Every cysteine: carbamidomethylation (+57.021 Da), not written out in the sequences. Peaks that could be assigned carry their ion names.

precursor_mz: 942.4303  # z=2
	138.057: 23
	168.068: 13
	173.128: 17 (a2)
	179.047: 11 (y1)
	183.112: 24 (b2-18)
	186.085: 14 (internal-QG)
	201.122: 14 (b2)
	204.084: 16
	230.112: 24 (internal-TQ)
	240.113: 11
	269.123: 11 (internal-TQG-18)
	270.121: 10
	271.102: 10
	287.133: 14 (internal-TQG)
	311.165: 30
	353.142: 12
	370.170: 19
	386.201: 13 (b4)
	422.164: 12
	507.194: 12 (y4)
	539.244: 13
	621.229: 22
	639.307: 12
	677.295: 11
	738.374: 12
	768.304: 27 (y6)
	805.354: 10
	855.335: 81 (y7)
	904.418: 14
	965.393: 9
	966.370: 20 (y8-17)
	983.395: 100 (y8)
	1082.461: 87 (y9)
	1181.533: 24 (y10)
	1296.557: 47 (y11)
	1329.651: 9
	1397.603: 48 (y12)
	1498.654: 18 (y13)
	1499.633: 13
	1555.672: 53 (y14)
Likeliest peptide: VTQGTTS[+27.9949]VVQSFNRGDC
Match probability: 0.90
Modified residues: formylation on S7 | Monoisotopic mass: 1882.8479 Da | Precursor error: -1.0 ppm | Bond coverage: 12 of 16 | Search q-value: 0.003 | Order not shown by the fragments: V1-T2, F12-N13, R14-D16

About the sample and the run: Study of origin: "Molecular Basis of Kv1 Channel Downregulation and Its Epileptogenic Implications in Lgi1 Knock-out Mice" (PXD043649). Taxon: Mus musculus. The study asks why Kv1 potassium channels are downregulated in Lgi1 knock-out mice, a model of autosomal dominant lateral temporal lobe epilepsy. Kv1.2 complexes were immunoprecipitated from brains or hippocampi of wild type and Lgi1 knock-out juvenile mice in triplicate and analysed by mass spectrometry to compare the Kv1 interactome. The sample: extract: anti-Kv1.2 immunoprecipitate (CHAPS-solubilised). Proteolysis was carried out with trypsin. Mass spectrometer used: Q Exactive.